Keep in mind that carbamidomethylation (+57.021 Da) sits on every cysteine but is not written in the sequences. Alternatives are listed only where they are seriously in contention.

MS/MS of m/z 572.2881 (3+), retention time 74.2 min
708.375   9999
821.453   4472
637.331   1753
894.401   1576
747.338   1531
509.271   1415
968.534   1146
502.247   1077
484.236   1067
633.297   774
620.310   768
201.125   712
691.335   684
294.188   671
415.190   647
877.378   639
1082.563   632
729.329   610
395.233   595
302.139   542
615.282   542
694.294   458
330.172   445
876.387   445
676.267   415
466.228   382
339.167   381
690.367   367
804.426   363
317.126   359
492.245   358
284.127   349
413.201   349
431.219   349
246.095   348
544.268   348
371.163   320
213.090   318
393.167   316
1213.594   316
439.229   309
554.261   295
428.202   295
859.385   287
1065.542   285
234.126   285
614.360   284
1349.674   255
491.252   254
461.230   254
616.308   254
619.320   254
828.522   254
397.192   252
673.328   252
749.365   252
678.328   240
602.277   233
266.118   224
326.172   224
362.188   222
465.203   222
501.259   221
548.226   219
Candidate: SLETAMNFLAQNTFK
Confidence: near certain, 99%
Alternatives: n/a
Modified residues: none
Precursor mass error: +1.7 ppm
Explained intensity: 77%
Bonds covered: 12 of 14
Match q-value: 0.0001
Measured neutral mass: 1713.842 Da
Residues the ladder does not order: S1-L2, F14-K15
Interpreted peaks:
708.375   9999 y6
821.453   4472 y7
637.331   1753 y5
894.401   1576 b8
747.338   1531 b7
509.271   1415 y4
968.534   1146 y8
502.247   1077 b5
484.236   1067 b5-H2O
633.297   774 b6
620.310   768 y5-NH3
201.125   712 b2
691.335   684 y6-NH3
294.188   671 y2
415.190   647 ?
877.378   639 b8-NH3
1082.563   632 y9
729.329   610 b7-H2O
395.233   595 y3
302.139   542 ?
615.282   542 b6-H2O
694.294   458 ?
330.172   445 b3
876.387   445 b8-H2O
676.267   415 ?
466.228   382 ?
339.167   381 ?
690.367   367 y6-H2O
804.426   363 y7-NH3
317.126   359 ?
492.245   358 y4-NH3
284.127   349 ?
413.201   349 b4-H2O
431.219   349 b4
246.095   348 ?
544.268   348 ?
371.163   320 ?
213.090   318 ?
393.167   316 ?
1213.594   316 y10
439.229   309 ?
554.261   295 ?
428.202   295 ?
859.385   287 ?
1065.542   285 y9-NH3
234.126   285 ?
614.360   284 ?
1349.674   255 ?
491.252   254 y4-H2O
461.230   254 ?
616.308   254 ?
619.320   254 y5-H2O
828.522   254 ?
397.192   252 ?
673.328   252 ?
749.365   252 y13-NH3++
678.328   240 ?
602.277   233 ?
266.118   224 ?
326.172   224 ?
362.188   222 ?
465.203   222 ?
501.259   221 ?
548.226   219 ?

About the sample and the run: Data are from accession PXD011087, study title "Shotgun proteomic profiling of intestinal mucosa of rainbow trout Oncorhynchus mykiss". Source organism: Oncorhynchus mykiss. Conditions of this sample: material: posterior intestinal mucosa; treatment: mock exposure (sterile tryptic soya broth); time: 3 days post exposure; extract: FASP tryptic digest. Enzyme: trypsin. The instrument used was TripleTOF 5600.